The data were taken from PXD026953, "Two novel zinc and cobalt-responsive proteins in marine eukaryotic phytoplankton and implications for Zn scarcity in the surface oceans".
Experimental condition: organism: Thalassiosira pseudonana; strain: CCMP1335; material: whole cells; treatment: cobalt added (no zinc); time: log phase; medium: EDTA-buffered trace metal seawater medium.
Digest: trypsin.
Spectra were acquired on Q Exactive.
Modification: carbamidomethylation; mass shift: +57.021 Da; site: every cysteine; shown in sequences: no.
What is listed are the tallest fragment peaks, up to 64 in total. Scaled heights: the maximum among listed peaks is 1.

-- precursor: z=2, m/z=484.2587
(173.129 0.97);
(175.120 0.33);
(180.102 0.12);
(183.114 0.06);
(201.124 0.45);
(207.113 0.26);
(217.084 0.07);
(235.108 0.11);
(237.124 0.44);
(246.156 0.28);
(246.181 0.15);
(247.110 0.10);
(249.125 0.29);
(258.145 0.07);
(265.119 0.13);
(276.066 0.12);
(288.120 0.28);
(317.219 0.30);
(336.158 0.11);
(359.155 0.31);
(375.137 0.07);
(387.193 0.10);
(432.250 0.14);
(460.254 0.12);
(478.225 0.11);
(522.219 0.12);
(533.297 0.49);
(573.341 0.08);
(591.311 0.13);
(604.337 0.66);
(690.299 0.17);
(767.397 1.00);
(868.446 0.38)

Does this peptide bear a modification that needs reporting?
No modification to report.

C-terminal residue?
Lysine, written K.

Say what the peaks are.
- 246.181: y2 +VK
- 317.219: y3 +A
- 432.250: y4 +D
- 533.297: y5 +T
- 604.337: y6 +A
- 767.397: y7 +Y
- 868.446: y8 +T
- 201.124: b2 +VT
- 258.145: y5-H2O^2+
- 183.114: b2-H2O
- 173.129: a2
- 207.113: internal YA-CO
- 217.084: internal TD
- 235.108: internal YA
- 237.124: internal TY-CO
- 247.110: internal TY-H2O
- 265.119: internal TY
- 288.120: internal ATD
- 336.158: internal TYA
- 387.193: internal TDAV

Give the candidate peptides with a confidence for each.
VTYATDAVK, secure, 99%

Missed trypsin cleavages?
Count: 0.

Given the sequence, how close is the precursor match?
That is an error of +0.7 ppm, since the calculated m/z is 484.2584.